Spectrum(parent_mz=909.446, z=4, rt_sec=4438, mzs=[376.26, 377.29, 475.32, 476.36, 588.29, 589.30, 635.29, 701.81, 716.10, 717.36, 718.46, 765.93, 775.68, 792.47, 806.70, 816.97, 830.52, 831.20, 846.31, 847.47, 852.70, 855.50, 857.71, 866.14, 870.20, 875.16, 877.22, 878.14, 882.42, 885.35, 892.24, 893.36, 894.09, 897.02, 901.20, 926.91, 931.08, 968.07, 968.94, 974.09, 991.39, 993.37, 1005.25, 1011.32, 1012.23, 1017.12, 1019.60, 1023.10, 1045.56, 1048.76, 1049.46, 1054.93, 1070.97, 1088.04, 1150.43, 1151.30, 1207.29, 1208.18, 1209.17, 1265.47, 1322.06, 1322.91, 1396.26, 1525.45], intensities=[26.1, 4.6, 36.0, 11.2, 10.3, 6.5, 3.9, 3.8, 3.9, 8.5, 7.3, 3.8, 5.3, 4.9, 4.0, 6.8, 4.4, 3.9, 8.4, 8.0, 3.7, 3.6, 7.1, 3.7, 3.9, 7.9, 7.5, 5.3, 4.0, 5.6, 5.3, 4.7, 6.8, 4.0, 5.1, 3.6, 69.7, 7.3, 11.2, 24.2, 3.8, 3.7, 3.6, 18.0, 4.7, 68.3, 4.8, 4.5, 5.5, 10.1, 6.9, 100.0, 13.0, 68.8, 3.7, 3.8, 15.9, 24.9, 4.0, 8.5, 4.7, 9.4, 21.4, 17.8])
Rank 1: (tmt)-VSPDLC(cam)NEDGLTALHQC(cam)C(cam)IDNFEEIVK(tmt) (prob. 99%)
Modifications: a TMT 6/10/11-plex tag on the N-terminus, carbamidomethylation on C6, carbamidomethylation on C17, carbamidomethylation on C18 and a TMT 6/10/11-plex tag on K27
Explained intensity: 27%
Cleavages seen: 11 of 26
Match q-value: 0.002
From protein: Protein phosphatase 1 regulatory inhibitor subunit 16B (PPP1R16B, Q96T49)
Position in protein: 92-118
Observed mass: 3633.755 Da
Residues the ladder does not order: V1-C6, N7-A13, L14-C17, D20-N21
Peak labels: 376.26 y1 | 377.29 y1 M+1 | 475.32 y2 | 476.36 y2 M+1 | 588.29 y3 | 717.36 y4 | 846.31 y5 | 901.20 b6 | 993.37 y6 | 1017.12 y14²⁺ | 1070.97 b17²⁺ | 1150.43 b18²⁺ | 1207.29 b19²⁺

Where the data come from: Origin (species): Homo sapiens. Experimental condition: material: cells (streptavidin-enriched proximity-labeled proteins); genotype: doxycycline-inducible AT1R-APEX overexpression; extract: biotin-streptavidin enrichment; method: TMT multiplexed labeling, Orbitrap. Enzyme used for proteolysis: trypsin. Fragmentation method: CID. Fragment masses are of low resolution, good to about 0.5 m/z.